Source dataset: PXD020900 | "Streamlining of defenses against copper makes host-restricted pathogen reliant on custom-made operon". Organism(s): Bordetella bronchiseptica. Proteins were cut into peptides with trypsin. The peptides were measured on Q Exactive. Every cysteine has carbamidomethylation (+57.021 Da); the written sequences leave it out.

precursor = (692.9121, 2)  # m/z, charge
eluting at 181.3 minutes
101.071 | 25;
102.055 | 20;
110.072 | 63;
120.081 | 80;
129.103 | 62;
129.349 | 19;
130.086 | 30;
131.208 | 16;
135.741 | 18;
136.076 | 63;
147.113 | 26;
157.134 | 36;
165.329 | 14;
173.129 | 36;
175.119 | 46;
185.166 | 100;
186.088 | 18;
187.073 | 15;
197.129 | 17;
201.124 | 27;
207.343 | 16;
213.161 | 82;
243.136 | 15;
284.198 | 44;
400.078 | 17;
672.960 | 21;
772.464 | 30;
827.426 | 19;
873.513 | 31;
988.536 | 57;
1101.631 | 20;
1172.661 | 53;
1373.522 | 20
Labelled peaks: 175.12 -> y1; 772.46 -> y7; 873.51 -> y8; 988.54 -> y9; 1101.63 -> y10; 1172.66 -> y11; 213.16 -> b2; 284.20 -> b3; 185.17 -> a2; 101.07 -> imm. Q
Top hit: IVALDTTQALLAR
Conf.: near certain
Formula: C61H109N17O19 | Calculated monoisotopic mass: 1383.8086 Da | Error: +0.8 ppm | Intensity explained: 42% | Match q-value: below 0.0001 | Observed mass: 1383.810 Da | Order not shown by the fragments: I1-V2, T7-A12